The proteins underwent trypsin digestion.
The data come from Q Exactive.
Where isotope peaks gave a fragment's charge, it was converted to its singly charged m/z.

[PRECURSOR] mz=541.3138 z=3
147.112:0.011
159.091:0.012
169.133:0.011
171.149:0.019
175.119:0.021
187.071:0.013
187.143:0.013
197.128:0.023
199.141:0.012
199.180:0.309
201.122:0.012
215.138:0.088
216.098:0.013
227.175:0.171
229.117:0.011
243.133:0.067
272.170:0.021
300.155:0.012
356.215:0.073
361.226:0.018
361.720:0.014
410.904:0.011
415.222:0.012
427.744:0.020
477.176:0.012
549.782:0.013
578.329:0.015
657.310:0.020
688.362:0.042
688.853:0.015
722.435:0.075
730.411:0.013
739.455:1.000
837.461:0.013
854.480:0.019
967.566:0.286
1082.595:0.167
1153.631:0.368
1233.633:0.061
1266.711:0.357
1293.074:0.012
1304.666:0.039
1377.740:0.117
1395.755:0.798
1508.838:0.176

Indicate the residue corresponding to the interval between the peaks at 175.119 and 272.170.
Spacing 97.051 -> proline (P), residue mass 97.053.

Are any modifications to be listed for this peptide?
Modifications to report: none.

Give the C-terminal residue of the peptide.
The residue is arginine (R).

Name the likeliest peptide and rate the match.
LLELADIDPTLRPR
Match probability: 0.99

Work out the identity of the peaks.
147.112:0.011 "unassigned"
159.091:0.012 "unassigned"
169.133:0.011 "unassigned"
171.149:0.019 "unassigned"
175.119:0.021 "y1"
187.071:0.013 "internal AD"
187.143:0.013 "internal TL-CO"
197.128:0.023 "internal TL-H2O"
199.141:0.012 "unassigned"
199.180:0.309 "a2"
201.122:0.012 "internal DI-CO"
215.138:0.088 "internal TL"
216.098:0.013 "unassigned"
227.175:0.171 "b2"
229.117:0.011 "internal DI"
243.133:0.067 "internal LE"
272.170:0.021 "y2"
300.155:0.012 "internal LAD"
356.215:0.073 "b3"
361.226:0.018 "y6-H2O 2+"
361.720:0.014 "y6-NH3 2+"
410.904:0.011 "unassigned"
415.222:0.012 "unassigned"
427.744:0.020 "y7 2+"
477.176:0.012 "unassigned"
549.782:0.013 "unassigned"
578.329:0.015 "unassigned"
657.310:0.020 "unassigned"
688.362:0.042 "unassigned"
688.853:0.015 "unassigned"
722.435:0.075 "y6-NH3"
730.411:0.013 "unassigned"
739.455:1.000 "y6"
837.461:0.013 "y7-NH3"
854.480:0.019 "y7"
967.566:0.286 "y8"
1082.595:0.167 "y9"
1153.631:0.368 "y10"
1233.633:0.061 "unassigned"
1266.711:0.357 "y11"
1293.074:0.012 "unassigned"
1304.666:0.039 "unassigned"
1377.740:0.117 "y12-H2O"
1395.755:0.798 "y12"
1508.838:0.176 "y13"